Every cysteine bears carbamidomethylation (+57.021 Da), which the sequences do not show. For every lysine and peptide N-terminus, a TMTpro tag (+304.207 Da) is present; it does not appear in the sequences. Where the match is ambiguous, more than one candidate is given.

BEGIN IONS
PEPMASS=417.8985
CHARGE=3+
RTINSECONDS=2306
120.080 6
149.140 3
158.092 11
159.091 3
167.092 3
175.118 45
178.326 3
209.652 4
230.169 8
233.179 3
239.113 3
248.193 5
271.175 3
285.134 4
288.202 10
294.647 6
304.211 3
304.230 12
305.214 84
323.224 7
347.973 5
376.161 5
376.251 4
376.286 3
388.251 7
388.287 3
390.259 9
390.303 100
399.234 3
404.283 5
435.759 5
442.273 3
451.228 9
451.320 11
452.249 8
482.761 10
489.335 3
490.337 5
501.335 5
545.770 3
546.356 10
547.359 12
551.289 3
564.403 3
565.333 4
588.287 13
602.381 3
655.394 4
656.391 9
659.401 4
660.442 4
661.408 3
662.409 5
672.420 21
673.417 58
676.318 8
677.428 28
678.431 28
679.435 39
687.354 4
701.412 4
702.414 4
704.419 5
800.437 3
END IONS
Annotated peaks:
* 120.080 = imm. F
* 158.092 = y1-NH3
* 175.118 = y1
* 294.647 = y4^2
* 305.214 = cleaved tag
* 451.228 = y3
* 452.249 = b1
* 501.335 = b2-CH4SO
* 565.333 = b2
* 588.287 = y4
* 687.354 = y5
* 800.437 = y6
Best candidate: M(ox)LVHFER (prob. 98%)
Molecular formula: C50[13C]7H91N13[15N]2O14S | Calculated monoisotopic mass: 1250.6766 Da | Matched intensity: 28% | Bond coverage: 5 of 6 | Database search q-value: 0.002 | From protein: PHD finger protein 20-like protein 1 (PHF20L1, A8MW92) | Species: Homo sapiens | Precursor neutral mass: 1250.674 Da | Residues the ladder does not order: F5-E6

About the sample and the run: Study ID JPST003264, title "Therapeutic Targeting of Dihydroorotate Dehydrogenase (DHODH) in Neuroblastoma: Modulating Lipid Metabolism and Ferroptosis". Sample species: Homo sapiens. Sample conditions: strain: SK-N-BE(2)C; material: cells; medium: DMEM with 10% fetal bovine serum; mixed conditions: Regorafenib vs DMSO vehicle, DHODH shRNA knockdown vs LacZ control; fraction: fraction 7. Digestion was done with trypsin. Fragmentation: HCD; instrument: Orbitrap Fusion Lumos.